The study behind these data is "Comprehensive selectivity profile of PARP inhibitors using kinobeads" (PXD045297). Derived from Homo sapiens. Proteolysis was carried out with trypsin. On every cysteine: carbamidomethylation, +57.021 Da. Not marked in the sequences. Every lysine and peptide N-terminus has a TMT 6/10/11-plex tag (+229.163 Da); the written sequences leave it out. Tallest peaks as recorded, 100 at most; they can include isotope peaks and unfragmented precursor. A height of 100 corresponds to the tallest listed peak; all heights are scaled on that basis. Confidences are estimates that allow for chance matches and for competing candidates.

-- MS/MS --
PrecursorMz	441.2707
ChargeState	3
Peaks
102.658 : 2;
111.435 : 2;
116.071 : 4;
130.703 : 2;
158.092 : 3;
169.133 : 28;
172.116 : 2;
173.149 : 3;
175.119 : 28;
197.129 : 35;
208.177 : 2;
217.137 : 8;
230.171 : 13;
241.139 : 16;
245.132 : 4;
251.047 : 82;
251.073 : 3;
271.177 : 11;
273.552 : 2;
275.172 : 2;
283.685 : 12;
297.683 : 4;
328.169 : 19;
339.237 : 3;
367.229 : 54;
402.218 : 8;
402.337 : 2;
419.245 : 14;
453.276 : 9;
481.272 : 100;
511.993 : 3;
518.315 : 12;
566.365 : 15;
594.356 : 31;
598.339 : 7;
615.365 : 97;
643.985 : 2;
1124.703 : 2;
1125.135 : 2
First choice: HNLIPVMLR 0.99
PTMs: only the fixed ones | Calculated monoisotopic mass: 1320.7903 Da | Precursor mass error: -0.0 ppm | Cleavage: one end was not made by the enzyme
Annotated peaks: y1-NH3 at 158.09, internal-PV-CO at 169.13, y1 at 175.12, internal-PV at 197.13, internal-ML-CO at 217.14, whole tag at 230.17, b2++ at 241.14, internal-ML at 245.13, y2-NH3 at 271.18, b3++ at 297.68, internal-PVM at 328.17, a1 at 339.24, b1 at 367.23, y3-NH3 at 402.22, y3 at 419.25, a2 at 453.28, b2 at 481.27, y4 at 518.32, a3 at 566.37, b3 at 594.36, y5-NH3 at 598.34, y5 at 615.37